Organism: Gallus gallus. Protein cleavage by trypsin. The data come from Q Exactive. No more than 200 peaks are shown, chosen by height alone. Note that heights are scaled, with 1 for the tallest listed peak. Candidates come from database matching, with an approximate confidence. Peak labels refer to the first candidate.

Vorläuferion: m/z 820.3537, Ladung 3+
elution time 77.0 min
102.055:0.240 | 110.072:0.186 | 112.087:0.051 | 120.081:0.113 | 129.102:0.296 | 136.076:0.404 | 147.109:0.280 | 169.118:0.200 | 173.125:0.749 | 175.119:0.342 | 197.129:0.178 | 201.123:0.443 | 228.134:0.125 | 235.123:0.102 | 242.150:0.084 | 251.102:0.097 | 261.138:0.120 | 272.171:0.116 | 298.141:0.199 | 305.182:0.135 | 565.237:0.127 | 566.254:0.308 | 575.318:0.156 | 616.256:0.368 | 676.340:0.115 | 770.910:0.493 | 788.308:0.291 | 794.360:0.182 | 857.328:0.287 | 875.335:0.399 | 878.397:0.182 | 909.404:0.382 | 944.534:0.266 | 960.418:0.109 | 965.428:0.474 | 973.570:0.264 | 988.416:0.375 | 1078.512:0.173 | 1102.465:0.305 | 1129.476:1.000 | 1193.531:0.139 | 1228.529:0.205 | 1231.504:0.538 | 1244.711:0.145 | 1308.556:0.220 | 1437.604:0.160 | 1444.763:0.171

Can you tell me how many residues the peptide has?
A total of 21 residues.

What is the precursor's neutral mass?
With 1.00728 as the proton mass, (m/z − 1.00728) × 3 = 2458.039 Da.

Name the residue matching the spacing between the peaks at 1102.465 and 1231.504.
A difference of 129.039 is observed; it matches glutamate (E), residue mass 129.043.

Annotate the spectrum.
y5: 566.254
y7 +DI: 794.360
y8 +D: 909.404
y10 +GY: 1129.476
y10^2: 565.237
y11 +V: 1228.529
y17^2: 965.428
b6: 788.308
b7 +S: 875.335
b8 +L: 988.416
b9 +N: 1102.465
b10 +E: 1231.504
b10^2: 616.256
y1-H2O: 129.102
b7-H2O: 857.328
a8: 960.418
int(LN): 228.134
imm. E: 102.055
imm. R-NH3: 112.087
imm. Y: 136.076

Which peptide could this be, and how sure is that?
REDEEESLNEVGYDDIGGC[+45.9877]RK (high, 99%)
Probably mixed in: SLEDDLSSDTSGHFK [z=2] - b2 201.123, y6 676.340, y8 878.397, y10 1078.512, y13 1437.604